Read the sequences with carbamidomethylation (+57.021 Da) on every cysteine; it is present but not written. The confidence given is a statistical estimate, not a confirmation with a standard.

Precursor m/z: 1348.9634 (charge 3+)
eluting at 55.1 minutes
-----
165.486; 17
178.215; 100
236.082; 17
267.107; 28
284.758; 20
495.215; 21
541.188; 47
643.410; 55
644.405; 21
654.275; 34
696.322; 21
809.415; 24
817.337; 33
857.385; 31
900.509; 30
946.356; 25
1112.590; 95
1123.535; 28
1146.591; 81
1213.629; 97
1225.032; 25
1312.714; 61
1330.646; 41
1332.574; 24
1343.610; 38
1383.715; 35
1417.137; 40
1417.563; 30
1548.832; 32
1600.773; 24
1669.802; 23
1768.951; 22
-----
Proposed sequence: HEEVSQFKEEGDASEDSPLSSASSQAVTPDEQPTLGKK (uncertain)
Interpreted peaks:
| m/z | ion |
|---|---|
| 267.107 | b2 |
| 495.215 | b4 |
| 643.410 | y6 |
| 857.385 | b7 |
| 900.509 | y8 |
| 1112.590 | y10 |
| 1213.629 | y11 |
| 1312.714 | y12 |

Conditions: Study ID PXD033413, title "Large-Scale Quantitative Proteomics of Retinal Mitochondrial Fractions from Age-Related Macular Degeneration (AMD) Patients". organism=Homo sapiens. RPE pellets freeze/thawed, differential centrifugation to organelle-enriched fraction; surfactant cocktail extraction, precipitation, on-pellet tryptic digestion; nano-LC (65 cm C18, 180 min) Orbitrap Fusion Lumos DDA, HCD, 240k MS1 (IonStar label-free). Conditions of this sample: material: retinal pigment epithelium, organelle-enriched fraction; clinical group: no AMD (Minnesota Grading System stage 1). Proteins were digested with trypsin. Tandem mass spectra were obtained on Orbitrap Fusion Lumos.